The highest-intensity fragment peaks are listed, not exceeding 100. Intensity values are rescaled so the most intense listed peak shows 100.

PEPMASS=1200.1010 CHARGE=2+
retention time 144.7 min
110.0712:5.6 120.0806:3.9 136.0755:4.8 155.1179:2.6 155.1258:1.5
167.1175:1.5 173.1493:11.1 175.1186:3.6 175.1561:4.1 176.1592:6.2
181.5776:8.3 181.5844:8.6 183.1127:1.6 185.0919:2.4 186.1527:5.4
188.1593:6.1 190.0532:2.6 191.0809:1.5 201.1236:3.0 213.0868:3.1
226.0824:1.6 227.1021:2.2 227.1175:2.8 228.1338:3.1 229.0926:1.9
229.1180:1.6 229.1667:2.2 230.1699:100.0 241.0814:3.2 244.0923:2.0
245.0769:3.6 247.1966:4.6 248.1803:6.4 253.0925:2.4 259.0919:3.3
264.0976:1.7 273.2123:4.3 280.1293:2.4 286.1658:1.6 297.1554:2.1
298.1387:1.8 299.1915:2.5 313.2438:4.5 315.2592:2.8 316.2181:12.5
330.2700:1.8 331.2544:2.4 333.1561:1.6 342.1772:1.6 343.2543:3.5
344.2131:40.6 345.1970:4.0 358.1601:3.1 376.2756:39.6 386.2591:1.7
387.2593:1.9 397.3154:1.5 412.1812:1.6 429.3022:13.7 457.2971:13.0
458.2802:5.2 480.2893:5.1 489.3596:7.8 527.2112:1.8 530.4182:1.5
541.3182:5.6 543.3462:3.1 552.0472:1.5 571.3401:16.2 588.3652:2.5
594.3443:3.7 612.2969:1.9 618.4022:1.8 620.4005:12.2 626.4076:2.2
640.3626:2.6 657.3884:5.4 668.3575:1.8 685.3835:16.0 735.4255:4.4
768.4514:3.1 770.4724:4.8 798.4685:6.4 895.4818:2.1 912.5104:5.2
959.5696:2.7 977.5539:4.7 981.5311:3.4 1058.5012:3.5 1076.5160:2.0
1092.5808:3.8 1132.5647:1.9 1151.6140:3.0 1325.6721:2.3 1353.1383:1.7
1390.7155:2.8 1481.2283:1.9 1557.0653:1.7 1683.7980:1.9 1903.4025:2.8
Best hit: [TMT6plex]-NINNLNS[Phospho]LDDLEDMIK[TMT6plex]
Probability correct: 99%
Elemental formula: C93[13C]8H170N23[15N]2O37PS
Intensity explained: 57%
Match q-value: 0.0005
From protein: Protein kinase domain-containing protein (PF3D7_1112100, Q8IIP2)
Position in protein: 2039-2054
Neutral mass: 2398.187 Da
Order taken from the database: S7-D9, L11-E12
Annotated peaks: 230.17 [cleaved tag], 316.22 [a1+], 342.18 [int(INN)], 344.21 [b1+], 358.16 [int(DLE)], 376.28 [y1+], 429.30 [a2+], 457.30 [b2+], 489.36 [y2+], 543.35 [a3+], 571.34 [b3+], 620.40 [y3+], 657.39 [a4+], 668.36 [b4-NH3+], 685.38 [b4+], 735.43 [y4+], 770.47 [a5+], 798.47 [b5+], 895.48 [b6-NH3+], 912.51 [b6+], 977.55 [y6+], 981.53 [b7-H3PO4+], 1092.58 [y7+]

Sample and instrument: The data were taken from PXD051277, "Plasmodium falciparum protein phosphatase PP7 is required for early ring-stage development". Sample origin: Plasmodium falciparum 3D7. The study examines the role of the calcium-dependent phosphatase PP7 in asexual blood-stage Plasmodium falciparum using a rapamycin-inducible DiCre gene disruption line. Schizonts from vehicle (DMSO) and rapamycin-treated PP7-HA:loxP parasites (five replicates each) were pooled into one TMT10plex set for phosphoproteomics, so each run mixes both conditions. Sample details: strain: 3D7 DiCre PP7-HA:loxP; material: schizonts (saponin-lysed parasite pellet); medium: RPMI 1640 with Albumax II in human erythrocytes; extract: SMOAC phosphopeptide enrichment, basic reversed-phase fractionation; tmt channels: vehicle (DMSO) vs rapamycin-induced PP7 disruption, 5 each; fraction: fraction 4. The peptides come from proteins digested with trypsin. Instrument = Orbitrap Eclipse; fragmentation = HCD.